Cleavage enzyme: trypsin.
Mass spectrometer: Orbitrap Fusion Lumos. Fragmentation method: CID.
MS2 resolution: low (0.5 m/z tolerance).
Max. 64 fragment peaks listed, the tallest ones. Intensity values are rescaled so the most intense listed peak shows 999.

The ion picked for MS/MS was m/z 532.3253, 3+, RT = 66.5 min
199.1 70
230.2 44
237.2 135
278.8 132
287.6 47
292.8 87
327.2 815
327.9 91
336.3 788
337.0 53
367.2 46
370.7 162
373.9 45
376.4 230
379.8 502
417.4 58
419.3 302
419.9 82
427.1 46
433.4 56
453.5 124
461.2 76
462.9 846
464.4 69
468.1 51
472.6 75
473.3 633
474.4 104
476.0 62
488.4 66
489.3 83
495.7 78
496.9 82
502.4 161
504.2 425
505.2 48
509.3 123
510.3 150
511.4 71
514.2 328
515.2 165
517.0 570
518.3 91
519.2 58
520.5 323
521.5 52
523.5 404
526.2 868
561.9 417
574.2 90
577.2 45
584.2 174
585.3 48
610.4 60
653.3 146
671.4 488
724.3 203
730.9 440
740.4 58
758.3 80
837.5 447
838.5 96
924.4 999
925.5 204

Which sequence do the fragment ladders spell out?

The precursor appears at m/z 532.3253 with charge 3+; its neutral mass is 1593.954 Da.

Starting from water plus a proton (19.018), the y series reads from the C-terminus:
y1 376.4: +357.4 = K(+229.16)
y2 473.3: +96.9 = P
y3 574.2: +100.9 = T
y4 671.4: +97.2 = P
The gap from the last y ion to the whole peptide (MH+) is 923.6, which corresponds to a gap (residues unknown)

With a proton (1.007) as the starting point, the b ladder from the N-terminus reads:
b(n) 724.3: +723.3 = possibly H + K(+229.16), after taking off the terminal +229.16
b(n) 837.5: +113.2 = L/I
b(n) 924.4: +86.9 = S

Reading, N- to C-terminus: [gap 723.3]LSPTPK(+229.16) (unresolved stretches are given as masses). Each L may be isoleucine.

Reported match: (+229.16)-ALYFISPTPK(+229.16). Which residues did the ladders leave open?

723.3 = (+229.16)-ALYF (calculated 723.416)
Its calculated mass is 1593.954 Da, and the precursor gives 1593.954.

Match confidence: firm, 99%
Matched peaks: y2++ 237.2; y3++ 287.6; y4++ 336.3; y5-H2O++ 370.7; y1 376.4; y5++ 379.8; b5++ 419.3; b6++ 462.9; y2 473.3; y2 13C 474.4; b7-H2O++ 502.4; y7++ 510.3; prec-H2O+++ 526.2; b8++ 561.9; y3 574.2; b9++ 610.4; y4-H2O 653.3; y4 671.4; b4 724.3; y5-H2O 740.4; b5 837.5; b5 13C 838.5; b6 924.4; b6 13C 925.5